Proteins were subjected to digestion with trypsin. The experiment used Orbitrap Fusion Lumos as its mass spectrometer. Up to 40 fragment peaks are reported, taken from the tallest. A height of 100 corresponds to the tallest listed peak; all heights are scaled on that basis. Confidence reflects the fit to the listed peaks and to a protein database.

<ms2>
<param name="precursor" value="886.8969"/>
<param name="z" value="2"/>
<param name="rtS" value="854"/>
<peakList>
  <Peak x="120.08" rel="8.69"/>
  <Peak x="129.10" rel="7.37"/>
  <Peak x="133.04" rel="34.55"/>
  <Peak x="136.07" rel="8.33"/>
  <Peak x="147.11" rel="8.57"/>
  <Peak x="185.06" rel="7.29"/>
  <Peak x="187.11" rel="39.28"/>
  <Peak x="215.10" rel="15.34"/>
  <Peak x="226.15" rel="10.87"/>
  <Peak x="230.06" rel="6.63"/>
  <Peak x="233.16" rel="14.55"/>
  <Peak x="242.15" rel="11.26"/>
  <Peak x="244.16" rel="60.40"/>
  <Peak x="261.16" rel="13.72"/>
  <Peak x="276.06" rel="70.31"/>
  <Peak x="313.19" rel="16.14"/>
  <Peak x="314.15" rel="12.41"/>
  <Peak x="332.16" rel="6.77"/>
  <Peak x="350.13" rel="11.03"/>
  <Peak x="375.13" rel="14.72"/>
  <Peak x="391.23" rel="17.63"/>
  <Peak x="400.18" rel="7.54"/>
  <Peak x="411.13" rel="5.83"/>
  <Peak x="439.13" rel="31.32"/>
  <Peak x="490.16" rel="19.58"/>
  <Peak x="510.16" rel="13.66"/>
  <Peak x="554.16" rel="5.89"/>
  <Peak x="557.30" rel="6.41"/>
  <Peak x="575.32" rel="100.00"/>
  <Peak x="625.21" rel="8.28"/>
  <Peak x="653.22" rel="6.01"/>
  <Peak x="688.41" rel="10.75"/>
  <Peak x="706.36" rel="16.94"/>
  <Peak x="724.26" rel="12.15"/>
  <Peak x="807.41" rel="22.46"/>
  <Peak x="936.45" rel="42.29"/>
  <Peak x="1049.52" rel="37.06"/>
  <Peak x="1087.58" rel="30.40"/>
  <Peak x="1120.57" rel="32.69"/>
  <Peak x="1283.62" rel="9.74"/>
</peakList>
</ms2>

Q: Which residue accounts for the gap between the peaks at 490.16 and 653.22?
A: Delta = 163.06; match: tyrosine (Y) (residue mass 163.06).

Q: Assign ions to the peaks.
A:
immonium F: 120.08
y1-H2O: 129.10
immonium C(cam): 133.04
immonium Y: 136.07
y1: 147.11
a2: 187.11
b2: 215.10
y2-H2O: 226.15
y2: 244.16
internal C(+57.02)D: 276.06
internal PSF-H2O: 314.15
internal PSF: 332.16
internal DYA: 350.13
b3: 375.13
y3: 391.23
internal C(+57.02)DY: 439.13
b4: 490.16
y5-H2O: 557.30
y5: 575.32
b5: 653.22
y6: 706.36
b6: 724.26
y7: 807.41
y8: 936.45
y9: 1049.52
y10: 1120.57
y11: 1283.62

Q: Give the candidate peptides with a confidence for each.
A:
* DVC(+57.02)DYAIETMPSFPK - 99%

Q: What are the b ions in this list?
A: b2, b3, b4, b5 and b6.

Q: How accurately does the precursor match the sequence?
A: Since the calculated m/z is 886.8971, the error works out to -0.3 ppm.

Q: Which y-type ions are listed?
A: y1, y2, y3, y5, y6, y7, y8, y9, y10 and y11.

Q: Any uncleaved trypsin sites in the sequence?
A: None.